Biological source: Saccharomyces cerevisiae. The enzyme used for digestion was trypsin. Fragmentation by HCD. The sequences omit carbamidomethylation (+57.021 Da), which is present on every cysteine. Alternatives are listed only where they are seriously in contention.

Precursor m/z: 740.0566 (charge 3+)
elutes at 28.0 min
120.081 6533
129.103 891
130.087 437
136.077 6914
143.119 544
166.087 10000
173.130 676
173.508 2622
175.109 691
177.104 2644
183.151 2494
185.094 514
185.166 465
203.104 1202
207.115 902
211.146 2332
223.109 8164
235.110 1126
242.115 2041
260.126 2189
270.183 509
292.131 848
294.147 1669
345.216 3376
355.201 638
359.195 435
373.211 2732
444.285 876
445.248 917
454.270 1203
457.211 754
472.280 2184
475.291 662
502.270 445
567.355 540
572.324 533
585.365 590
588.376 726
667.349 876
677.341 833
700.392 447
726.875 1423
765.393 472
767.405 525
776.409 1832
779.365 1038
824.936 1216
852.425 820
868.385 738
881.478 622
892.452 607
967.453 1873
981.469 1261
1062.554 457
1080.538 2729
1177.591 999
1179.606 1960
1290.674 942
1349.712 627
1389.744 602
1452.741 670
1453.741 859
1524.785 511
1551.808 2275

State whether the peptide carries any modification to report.
None to report.

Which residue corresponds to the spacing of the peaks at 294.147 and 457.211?
A residue mass of 163.063, that of tyrosine (Y), matches the observed gap of 163.064.

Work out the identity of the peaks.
{"166.087": "y1", "223.109": "y2", "136.077": "immonium Y", "120.081": "immonium F", "345.216": "a4", "373.211": "b4", "183.151": "internal PI-CO", "211.146": "internal PI", "1551.808": "b16", "260.126": "b3", "472.280": "b5", "242.115": "b3-H2O", "776.409": "b16++", "294.147": "y3", "726.875": "b15++", "824.936": "b17++", "454.270": "b5-H2O", "203.104": "b2", "235.110": "internal YA", "445.248": "internal PIYA", "207.115": "internal YA-CO", "444.285": "a5", "667.349": "y6", "1453.741": "b15 isotope", "292.131": "internal YAG", "677.341": "b14++", "457.211": "y4", "175.109": "a2", "1452.741": "b15", "355.201": "b4-H2O", "881.478": "b18++", "585.365": "b6", "567.355": "b6-H2O", "767.405": "b16-H2O++", "185.094": "b2-H2O", "270.183": "internal GIV", "700.392": "b7", "502.270": "internal PIYAG"}

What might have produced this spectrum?
#1 TTGIVLDSGDGVTHVVPIYAGF [99%]